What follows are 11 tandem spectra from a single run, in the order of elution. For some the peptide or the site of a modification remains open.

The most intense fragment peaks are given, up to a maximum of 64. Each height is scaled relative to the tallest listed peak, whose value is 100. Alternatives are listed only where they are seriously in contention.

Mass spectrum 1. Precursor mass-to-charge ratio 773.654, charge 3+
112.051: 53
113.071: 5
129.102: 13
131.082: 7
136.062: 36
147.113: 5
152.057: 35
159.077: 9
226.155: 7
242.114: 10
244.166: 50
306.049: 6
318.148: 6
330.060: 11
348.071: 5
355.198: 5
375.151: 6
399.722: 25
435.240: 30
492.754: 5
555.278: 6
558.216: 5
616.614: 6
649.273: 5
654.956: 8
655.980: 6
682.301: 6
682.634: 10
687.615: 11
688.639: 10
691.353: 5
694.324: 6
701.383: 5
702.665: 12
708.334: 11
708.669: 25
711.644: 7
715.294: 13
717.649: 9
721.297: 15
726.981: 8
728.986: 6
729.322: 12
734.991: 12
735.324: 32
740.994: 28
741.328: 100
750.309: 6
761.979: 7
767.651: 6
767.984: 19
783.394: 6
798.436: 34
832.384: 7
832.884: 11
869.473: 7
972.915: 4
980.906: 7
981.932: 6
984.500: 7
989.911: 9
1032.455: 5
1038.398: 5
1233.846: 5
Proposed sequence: ASTDNS[+79.9663]PSS[+79.9663]KAEDAPAKEEPK
Confidence in the match: 90%
Runners-up: ASTDNS[+79.9663]PS[+79.9663]SKAEDAPAKEEPK [10%]
These differ only in where the modification sits.
Elemental formula: C88H145N25O44P2
Cleavages seen: 9 of 20
Measured neutral mass: 2317.940 Da
Ion assignments for the first candidate: y1 at 147.11 | y2 at 244.17 | y6 at 701.38 | y7 at 798.44 | y7(2+) at 399.72 | y8 at 869.47 | y8(2+) at 435.24 | y9 at 984.50 | y9(2+) at 492.75 | y15(2+) at 832.38 | b2 at 159.08 | b4 at 375.15 | b19(2+) at 1038.40 | y1-H2O at 129.10 | y2-H2O at 226.16 | y3-H2O at 355.20 | y13-H3PO4(2+) at 691.35 | y15-H3PO4(2+) at 783.39 | b3-H2O at 242.11 | b6-H3PO4 at 558.22 | a2 at 131.08 | precursor-H3PO4(3+) at 740.99 | precursor-H2O(3+) at 767.65 | precursor-NH3(3+) at 767.98 | PAKEE internal at 555.28 | y15(2+) M+1 at 832.88

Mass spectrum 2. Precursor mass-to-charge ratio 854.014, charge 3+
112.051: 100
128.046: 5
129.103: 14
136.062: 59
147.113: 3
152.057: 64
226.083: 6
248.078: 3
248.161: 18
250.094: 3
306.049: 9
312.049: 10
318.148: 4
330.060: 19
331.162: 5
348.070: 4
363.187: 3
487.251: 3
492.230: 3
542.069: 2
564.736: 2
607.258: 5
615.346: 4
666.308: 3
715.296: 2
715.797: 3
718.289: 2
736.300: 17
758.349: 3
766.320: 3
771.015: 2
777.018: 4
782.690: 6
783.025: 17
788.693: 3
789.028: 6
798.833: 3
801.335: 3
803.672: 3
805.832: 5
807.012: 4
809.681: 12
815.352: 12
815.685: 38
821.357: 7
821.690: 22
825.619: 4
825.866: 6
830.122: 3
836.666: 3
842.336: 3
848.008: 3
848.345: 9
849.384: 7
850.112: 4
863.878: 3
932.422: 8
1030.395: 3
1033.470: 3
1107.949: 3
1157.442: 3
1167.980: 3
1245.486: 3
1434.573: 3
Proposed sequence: KSDGVKES[+79.9663]SESTNTT[+79.9663]IEDEDTK
Confidence in the match: 30%
Runners-up: KSDGVKESS[+79.9663]ESTNTT[+79.9663]IEDEDTK [30%]; KSDGVKESSES[+79.9663]TNTT[+79.9663]IEDEDTK [25%]; KSDGVKESSEST[+79.9663]NTT[+79.9663]IEDEDTK [5%]
These differ only in where the modification sits.
Measured neutral mass: 2559.020 Da
Ion assignments for the first candidate: y1 at 147.11 | y2 at 248.16 | y3 at 363.19 | y4 at 492.23 | y5 at 607.26 | y6 at 736.30 | y7 at 849.38 | y8 at 1030.40 | y10 at 1245.49 | b3 at 331.16 | b5 at 487.25 | b6 at 615.35 | b13(2+) at 715.30 | y1-H2O at 129.10 | y6-H2O at 718.29 | y8-H3PO4 at 932.42 | y9-H3PO4 at 1033.47 | b13-H3PO4(2+) at 666.31 | b16-H3PO4(2+) at 863.88 | b20-H3PO4(2+) at 1107.95 | precursor-H3PO4(3+) at 821.36 | precursor-H2O(3+) at 848.01 | precursor-NH3(3+) at 848.35 | b13(2+) M+1 at 715.80

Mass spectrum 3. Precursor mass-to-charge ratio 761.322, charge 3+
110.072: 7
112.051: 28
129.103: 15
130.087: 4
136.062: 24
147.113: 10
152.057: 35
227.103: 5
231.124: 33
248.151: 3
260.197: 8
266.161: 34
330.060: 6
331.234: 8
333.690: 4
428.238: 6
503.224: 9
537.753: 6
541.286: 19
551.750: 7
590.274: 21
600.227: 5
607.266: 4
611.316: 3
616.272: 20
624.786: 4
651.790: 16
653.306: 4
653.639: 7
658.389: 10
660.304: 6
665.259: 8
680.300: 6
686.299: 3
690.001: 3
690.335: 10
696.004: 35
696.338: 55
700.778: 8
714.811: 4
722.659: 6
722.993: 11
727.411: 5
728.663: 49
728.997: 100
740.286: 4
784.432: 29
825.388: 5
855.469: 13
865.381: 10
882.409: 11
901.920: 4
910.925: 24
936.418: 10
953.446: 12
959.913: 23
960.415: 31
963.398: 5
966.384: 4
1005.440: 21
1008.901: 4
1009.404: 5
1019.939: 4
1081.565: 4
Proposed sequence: KHPGGGESDAS[+79.9663]PEAGS[+79.9663]GGGGVALK
Confidence in the match: 99%
Elemental formula: C87H142N28O40P2
Cleavages seen: 11 of 23
Measured neutral mass: 2280.944 Da
Ion assignments: y1 at 147.11 | y2 at 260.20 | y3 at 331.23 | y8 at 658.39 | y9 at 825.39 | y10 at 882.41 | y11 at 953.45 | y13(2+) at 590.27 | y22(2+) at 1008.90 | b2 at 266.16 | b9 at 865.38 | b10 at 936.42 | b13(2+) at 665.26 | b14(2+) at 700.78 | y1-H2O at 129.10 | y1-NH3 at 130.09 | y9-H3PO4 at 727.41 | y10-H3PO4 at 784.43 | y11-H3PO4 at 855.47 | y11-H3PO4(2+) at 428.24 | y13-H3PO4 at 1081.57 | y13-H3PO4(2+) at 541.29 | y14-H3PO4(2+) at 624.79 | y15-H3PO4(2+) at 660.30 | y22-H3PO4(2+) at 959.91 | b2-H2O at 248.15 | b11-H3PO4 at 1005.44 | b11-H3PO4(2+) at 503.22 | b12-H3PO4(2+) at 551.75 | b13-H3PO4(2+) at 616.27 | b14-H3PO4(2+) at 651.79 | b15-H3PO4(2+) at 680.30 | precursor-H3PO4(3+) at 728.66 | PE internal at 227.10 | immonium H at 110.07 | precursor-H3PO4(3+) M+1 at 729.00 | y22-H3PO4(2+) M+1 at 960.42 | y22(2+) M+1 at 1009.40

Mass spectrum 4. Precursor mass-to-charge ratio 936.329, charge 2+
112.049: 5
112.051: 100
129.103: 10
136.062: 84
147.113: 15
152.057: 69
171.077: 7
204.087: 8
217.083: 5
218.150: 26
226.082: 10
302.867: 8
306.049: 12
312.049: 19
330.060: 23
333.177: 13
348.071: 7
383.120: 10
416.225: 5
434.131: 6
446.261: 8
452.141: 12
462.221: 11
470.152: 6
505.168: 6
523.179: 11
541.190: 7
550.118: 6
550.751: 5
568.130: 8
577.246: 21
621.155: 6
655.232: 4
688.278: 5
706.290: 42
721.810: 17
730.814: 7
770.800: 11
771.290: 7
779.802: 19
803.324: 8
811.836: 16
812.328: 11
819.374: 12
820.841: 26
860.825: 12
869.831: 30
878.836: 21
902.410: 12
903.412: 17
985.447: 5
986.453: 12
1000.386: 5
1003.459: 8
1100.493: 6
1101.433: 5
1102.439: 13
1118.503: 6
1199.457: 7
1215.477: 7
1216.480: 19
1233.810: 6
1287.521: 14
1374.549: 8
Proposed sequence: ESS[+79.9663]DSANTT[+79.9663]IEDEDAK
Confidence in the match: 50%
Runners-up: ESSDS[+79.9663]ANTT[+79.9663]IEDEDAK [35%]; ES[+79.9663]SDSANTT[+79.9663]IEDEDAK [5%]
These differ only in where the modification sits.
Measured neutral mass: 1870.643 Da
Ion assignments for the first candidate: y1 at 147.11 | y2 at 218.15 | y3 at 333.18 | y4 at 462.22 | y5 at 577.25 | y6 at 706.29 | y7 at 819.37 | y8 at 1000.39 | y9 at 1101.43 | y10 at 1215.48 | b2 at 217.08 | y1-H2O at 129.10 | y6-H2O at 688.28 | y8-H3PO4 at 902.41 | y9-H3PO4 at 1003.46 | b5-H2O at 568.13

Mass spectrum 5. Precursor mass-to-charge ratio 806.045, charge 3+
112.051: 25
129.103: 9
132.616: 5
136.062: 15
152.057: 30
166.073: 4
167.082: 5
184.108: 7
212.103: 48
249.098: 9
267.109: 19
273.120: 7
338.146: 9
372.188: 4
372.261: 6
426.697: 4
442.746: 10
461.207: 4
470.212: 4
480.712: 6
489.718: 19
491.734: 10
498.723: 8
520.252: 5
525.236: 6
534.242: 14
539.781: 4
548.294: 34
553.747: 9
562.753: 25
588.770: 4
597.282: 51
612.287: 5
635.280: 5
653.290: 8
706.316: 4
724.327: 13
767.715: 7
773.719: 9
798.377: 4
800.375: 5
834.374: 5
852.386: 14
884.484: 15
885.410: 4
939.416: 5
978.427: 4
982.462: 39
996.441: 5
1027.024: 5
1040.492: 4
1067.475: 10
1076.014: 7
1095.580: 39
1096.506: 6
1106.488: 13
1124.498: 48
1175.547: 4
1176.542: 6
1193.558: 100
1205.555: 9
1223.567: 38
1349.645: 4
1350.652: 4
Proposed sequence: EHASIDAQSGAGVPNPSTSAS[+79.9663]PKK
Confidence in the match: 75%
Runners-up: EHASIDAQSGAGVPNPSTS[+79.9663]ASPKK [15%]; EHASIDAQSGAGVPNPST[+79.9663]SASPKK [5%]
These differ only in where the modification sits.
Measured neutral mass: 2415.113 Da
Ion assignments for the first candidate: y3 at 372.26 | y7 at 798.38 | y8 at 885.41 | y9 at 982.46 | y9(2+) at 491.73 | y10 at 1096.51 | y11 at 1193.56 | y11(2+) at 597.28 | y13 at 1349.65 | b2 at 267.11 | b3 at 338.15 | b6 at 653.29 | b7 at 724.33 | b8 at 852.39 | b8(2+) at 426.70 | b9 at 939.42 | b9(2+) at 470.21 | b10 at 996.44 | b10(2+) at 498.72 | b11 at 1067.48 | b11(2+) at 534.24 | b12 at 1124.50 | b12(2+) at 562.75 | b13 at 1223.57 | b13(2+) at 612.29 | y1-H2O at 129.10 | y9-H3PO4 at 884.48 | y9-H3PO4(2+) at 442.75 | y11-H3PO4 at 1095.58 | y11-H2O at 1175.55 | y11-NH3 at 1176.54 | y11-H3PO4(2+) at 548.29 | y11-NH3(2+) at 588.77 | b2-H2O at 249.10 | b5-H2O at 520.25 | b6-H2O at 635.28 | b7-H2O at 706.32 | b8-H2O at 834.37 | b9-H2O(2+) at 461.21 | b10-H2O at 978.43 | b10-H2O(2+) at 489.72 | b11-H2O(2+) at 525.24 | b12-H2O at 1106.49 | b12-H2O(2+) at 553.75 | b13-H2O at 1205.56 | precursor-NH3(3+) at 800.38 | PN-CO internal at 184.11 | PN internal at 212.10 | QSG internal at 273.12 | y13 M+1 at 1350.65

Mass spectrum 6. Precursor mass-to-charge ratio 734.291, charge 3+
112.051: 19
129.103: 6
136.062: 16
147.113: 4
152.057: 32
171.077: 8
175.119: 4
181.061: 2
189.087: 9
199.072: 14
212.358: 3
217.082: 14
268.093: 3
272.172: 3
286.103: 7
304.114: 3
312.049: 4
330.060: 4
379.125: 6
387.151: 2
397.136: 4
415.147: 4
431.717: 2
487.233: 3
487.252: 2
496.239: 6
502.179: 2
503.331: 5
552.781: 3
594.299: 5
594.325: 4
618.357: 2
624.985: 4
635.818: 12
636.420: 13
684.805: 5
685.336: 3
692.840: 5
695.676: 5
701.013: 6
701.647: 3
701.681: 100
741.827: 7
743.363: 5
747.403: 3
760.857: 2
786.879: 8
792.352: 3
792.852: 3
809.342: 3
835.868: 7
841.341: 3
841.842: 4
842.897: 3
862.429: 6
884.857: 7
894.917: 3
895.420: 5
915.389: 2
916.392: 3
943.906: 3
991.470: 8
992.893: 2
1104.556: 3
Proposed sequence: ESSESTNT[+79.9663]T[+79.9663]IEDEDTKVR
Confidence in the match: 98%
Elemental formula: C80H135N23O45P2
Cleavages seen: 11 of 17
Measured neutral mass: 2199.851 Da
Ion assignments: y1 at 175.12 | y4 at 503.33 | y5 at 618.36 | y6 at 747.40 | y7 at 862.43 | y7(2+) at 431.72 | y8 at 991.47 | y8(2+) at 496.24 | y9 at 1104.56 | y9(2+) at 552.78 | y13(2+) at 841.34 | y14(2+) at 884.86 | y16(2+) at 992.89 | b2 at 217.08 | b3 at 304.11 | y8-H2O(2+) at 487.23 | y10-H3PO4(2+) at 594.30 | y11-H3PO4(2+) at 684.81 | y12-H3PO4(2+) at 741.83 | y13-H3PO4(2+) at 792.35 | y14-H3PO4(2+) at 835.87 | y16-H3PO4(2+) at 943.91 | b2-H2O at 199.07 | b3-H2O at 286.10 | b4-H2O at 415.15 | b5-H2O at 502.18 | a2 at 189.09 | y13-H3PO4(2+) M+1 at 792.85 | y13(2+) M+1 at 841.84

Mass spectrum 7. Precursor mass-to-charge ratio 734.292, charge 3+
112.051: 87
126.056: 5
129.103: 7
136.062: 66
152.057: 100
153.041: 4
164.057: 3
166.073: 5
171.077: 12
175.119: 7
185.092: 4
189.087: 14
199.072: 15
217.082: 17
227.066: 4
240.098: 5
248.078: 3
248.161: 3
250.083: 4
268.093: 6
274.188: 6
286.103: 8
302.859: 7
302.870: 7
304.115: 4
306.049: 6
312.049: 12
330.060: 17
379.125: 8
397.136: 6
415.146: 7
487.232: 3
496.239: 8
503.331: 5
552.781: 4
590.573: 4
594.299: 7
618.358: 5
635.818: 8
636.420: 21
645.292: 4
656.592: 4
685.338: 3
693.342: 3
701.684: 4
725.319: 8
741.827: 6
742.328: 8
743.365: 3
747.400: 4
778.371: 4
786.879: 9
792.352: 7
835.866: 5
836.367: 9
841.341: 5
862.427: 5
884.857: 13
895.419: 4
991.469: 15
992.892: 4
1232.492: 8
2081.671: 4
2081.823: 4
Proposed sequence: ESSESTNT[+79.9663]T[+79.9663]IEDEDTKVR
Confidence in the match: 85%
Runners-up: ESSEST[+79.9663]NTT[+79.9663]IEDEDTKVR [10%]
These differ only in where the modification sits.
Elemental formula: C80H135N23O45P2
Cleavages seen: 12 of 17
Measured neutral mass: 2199.854 Da
Ion assignments for the first candidate: y1 at 175.12 | y2 at 274.19 | y4 at 503.33 | y5 at 618.36 | y6 at 747.40 | y7 at 862.43 | y8 at 991.47 | y8(2+) at 496.24 | y9(2+) at 552.78 | y13(2+) at 841.34 | y14(2+) at 884.86 | y16(2+) at 992.89 | b2 at 217.08 | b3 at 304.12 | y8-H2O(2+) at 487.23 | y10-H3PO4(2+) at 594.30 | y12-H3PO4(2+) at 741.83 | y13-H3PO4(2+) at 792.35 | y14-H3PO4(2+) at 835.87 | b2-H2O at 199.07 | b3-H2O at 286.10 | b4-H2O at 415.15 | a2 at 189.09 | y12-H3PO4(2+) M+1 at 742.33

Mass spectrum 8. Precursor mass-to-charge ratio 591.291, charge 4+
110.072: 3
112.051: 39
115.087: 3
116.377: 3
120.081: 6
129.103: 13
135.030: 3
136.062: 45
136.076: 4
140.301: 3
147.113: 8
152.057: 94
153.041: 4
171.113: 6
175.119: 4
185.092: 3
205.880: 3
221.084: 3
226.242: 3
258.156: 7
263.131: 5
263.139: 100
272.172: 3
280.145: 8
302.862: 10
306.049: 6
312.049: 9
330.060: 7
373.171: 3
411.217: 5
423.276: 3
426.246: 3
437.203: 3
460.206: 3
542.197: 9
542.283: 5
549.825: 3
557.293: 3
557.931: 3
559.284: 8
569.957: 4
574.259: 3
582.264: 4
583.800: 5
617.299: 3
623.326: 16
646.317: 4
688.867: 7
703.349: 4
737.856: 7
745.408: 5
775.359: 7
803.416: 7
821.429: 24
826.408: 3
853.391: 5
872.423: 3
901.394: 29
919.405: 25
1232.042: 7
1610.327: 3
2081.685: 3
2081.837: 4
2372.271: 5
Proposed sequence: RSDSQQAVKS[+79.9663]PPLLESPDATR
Confidence in the match: 90%
Elemental formula: C95H161N30O38P
Cleavages seen: 7 of 20
Measured neutral mass: 2361.135 Da
Ion assignments: y1 at 175.12 | y5 at 559.28 | y5(2+) at 280.15 | y6 at 646.32 | y7 at 775.36 | b5 at 574.26 | b8 at 872.42 | b13(2+) at 737.86 | y2-H2O at 258.16 | b11-H3PO4(2+) at 583.80 | b13-H3PO4(2+) at 688.87 | b14-H3PO4(2+) at 745.41

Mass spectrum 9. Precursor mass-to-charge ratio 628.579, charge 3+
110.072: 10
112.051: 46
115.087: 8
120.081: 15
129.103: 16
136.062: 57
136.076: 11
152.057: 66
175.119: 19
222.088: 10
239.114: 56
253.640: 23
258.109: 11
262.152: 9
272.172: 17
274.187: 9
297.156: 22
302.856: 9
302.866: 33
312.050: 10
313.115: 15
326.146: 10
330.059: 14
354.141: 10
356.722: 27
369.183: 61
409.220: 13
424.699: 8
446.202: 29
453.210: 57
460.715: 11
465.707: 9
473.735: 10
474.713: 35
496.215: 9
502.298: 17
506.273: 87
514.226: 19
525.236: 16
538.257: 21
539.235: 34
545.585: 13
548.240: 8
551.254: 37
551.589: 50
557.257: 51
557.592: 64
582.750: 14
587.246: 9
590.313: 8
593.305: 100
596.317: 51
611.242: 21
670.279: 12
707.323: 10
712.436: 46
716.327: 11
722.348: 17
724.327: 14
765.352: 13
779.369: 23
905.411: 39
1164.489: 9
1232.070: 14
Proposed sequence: THSTSS[+79.9663]SLGS[+79.9663]GESPFSR
Confidence in the match: 55%
Runners-up: THSTSSS[+79.9663]LGS[+79.9663]GESPFSR [35%]
These differ only in where the modification sits.
Measured neutral mass: 1882.715 Da
Ion assignments for the first candidate: y1 at 175.12 | y2 at 262.15 | y3 at 409.22 | y4 at 506.27 | y4(2+) at 253.64 | y5 at 593.31 | y5(2+) at 297.16 | y6 at 722.35 | y7 at 779.37 | b2 at 239.11 | b3 at 326.15 | b5 at 514.23 | y8-H3PO4(2+) at 424.70 | y9-H3PO4 at 905.41 | y9-H3PO4(2+) at 453.21 | b5-H2O at 496.22 | b7-H3PO4 at 670.28 | immonium H at 110.07 | immonium F at 120.08

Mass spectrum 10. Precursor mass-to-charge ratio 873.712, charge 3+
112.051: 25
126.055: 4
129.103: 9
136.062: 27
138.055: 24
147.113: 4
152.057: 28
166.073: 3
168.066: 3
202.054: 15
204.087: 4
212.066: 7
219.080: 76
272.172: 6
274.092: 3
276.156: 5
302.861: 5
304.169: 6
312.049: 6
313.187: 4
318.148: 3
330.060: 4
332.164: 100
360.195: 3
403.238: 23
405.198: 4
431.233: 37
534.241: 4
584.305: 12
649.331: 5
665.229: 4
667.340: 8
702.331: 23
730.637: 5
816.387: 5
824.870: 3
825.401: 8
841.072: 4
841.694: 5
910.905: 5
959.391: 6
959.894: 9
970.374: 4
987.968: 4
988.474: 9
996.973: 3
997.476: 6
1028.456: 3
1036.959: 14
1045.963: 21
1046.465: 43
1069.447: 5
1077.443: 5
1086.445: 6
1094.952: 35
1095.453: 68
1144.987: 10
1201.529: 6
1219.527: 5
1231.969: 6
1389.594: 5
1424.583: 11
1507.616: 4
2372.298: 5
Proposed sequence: AM[+15.9949]IVPSSPSKT[+79.9663]PEEVS[+79.9663]TPAEEEK
Confidence in the match: 40%
Runners-up: AM[+15.9949]IVPSSPSKT[+79.9663]PEEVST[+79.9663]PAEEEK [35%]; AM[+15.9949]IVPSSPS[+79.9663]KTPEEVS[+79.9663]TPAEEEK [5%]; AM[+15.9949]IVPSSPS[+79.9663]KTPEEVST[+79.9663]PAEEEK [5%]
These differ only in where the modification sits.
Measured neutral mass: 2618.114 Da
Ion assignments for the first candidate: y1 at 147.11 | y2 at 276.16 | y3 at 405.20 | y4 at 534.24 | y6 at 702.33 | y8 at 970.37 | y9 at 1069.45 | y12 at 1424.58 | y19(2+) at 1094.95 | b2 at 219.08 | b3 at 332.16 | b4 at 431.23 | y1-H2O at 129.10 | y13-H3PO4 at 1507.62 | y19-H3PO4(2+) at 1045.96 | y19-NH3(2+) at 1086.45 | a3 at 304.17 | a4 at 403.24 | PSK internal at 313.19 | M[+15.9949]IV internal at 360.20 | PSSPSK internal at 584.31 | y19-H3PO4(2+) M+1 at 1046.47 | y19(2+) M+1 at 1095.45

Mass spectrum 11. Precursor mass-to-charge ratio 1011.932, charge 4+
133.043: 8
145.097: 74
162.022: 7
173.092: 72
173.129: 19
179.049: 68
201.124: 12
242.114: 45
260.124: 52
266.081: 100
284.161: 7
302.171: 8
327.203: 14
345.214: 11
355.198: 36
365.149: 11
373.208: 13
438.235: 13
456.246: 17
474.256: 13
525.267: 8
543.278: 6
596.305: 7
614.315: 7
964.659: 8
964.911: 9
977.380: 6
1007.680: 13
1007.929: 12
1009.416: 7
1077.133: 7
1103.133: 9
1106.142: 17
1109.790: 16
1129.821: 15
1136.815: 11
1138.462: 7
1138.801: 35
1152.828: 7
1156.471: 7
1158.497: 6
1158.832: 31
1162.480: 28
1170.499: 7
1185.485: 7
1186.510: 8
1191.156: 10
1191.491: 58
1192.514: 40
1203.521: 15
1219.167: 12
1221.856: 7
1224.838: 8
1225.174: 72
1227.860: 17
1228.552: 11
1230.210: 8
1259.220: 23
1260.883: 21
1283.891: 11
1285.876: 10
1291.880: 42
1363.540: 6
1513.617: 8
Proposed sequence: TASLTSASS[+79.9663]VDGSRPQAC[+57.0215]THSESSEGLGQVNHTMEVSC[+57.0215]
Confidence in the match: 15%
Runners-up: TASLTSAS[+79.9663]SVDGSRPQAC[+57.0215]THSESSEGLGQVNHTMEVSC[+57.0215] [10%]; TASLTSASSVDGS[+79.9663]RPQAC[+57.0215]THSESSEGLGQVNHTMEVSC[+57.0215] [10%]; TASLTSASSVDGSRPQAC[+57.0215]THS[+79.9663]ESSEGLGQVNHTMEVSC[+57.0215] [5%]
These differ only in where the modification sits.
Measured neutral mass: 4043.699 Da
Ion assignments for the first candidate: y1 at 179.05 | y2 at 266.08 | y3 at 365.15 | y8 at 977.38 | y31(3+) at 1138.46 | y33(3+) at 1191.16 | y34(3+) at 1224.84 | b2 at 173.09 | b3 at 260.12 | b4 at 373.21 | b5 at 474.26 | y10-H2O at 1186.51 | b3-H2O at 242.11 | b4-H2O at 355.20 | b5-H2O at 456.25 | b6-H2O at 543.28 | b7-H2O at 614.32 | a2 at 145.10 | a4 at 345.21 | precursor-NH3(4+) at 1007.68 | SL-CO internal at 173.13 | SL internal at 201.12 | SLT-H2O internal at 284.16 | SLT internal at 302.17 | immonium C(cam) at 133.04 | precursor-NH3(4+) M+1 at 1007.93

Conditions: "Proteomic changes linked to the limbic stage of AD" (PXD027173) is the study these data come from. Sampled organism(s): Homo sapiens. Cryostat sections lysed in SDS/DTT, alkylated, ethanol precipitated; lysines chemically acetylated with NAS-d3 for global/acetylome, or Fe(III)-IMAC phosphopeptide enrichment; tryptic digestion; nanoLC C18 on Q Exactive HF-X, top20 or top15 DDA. Experimental condition: material: brain tissue, entorhinal cortex; clinical group: Alzheimer's disease (Braak stage III-IV); extract: Fe(III)-IMAC phosphopeptide enrichment. For digestion, trypsin was used. Fragmentation used: HCD.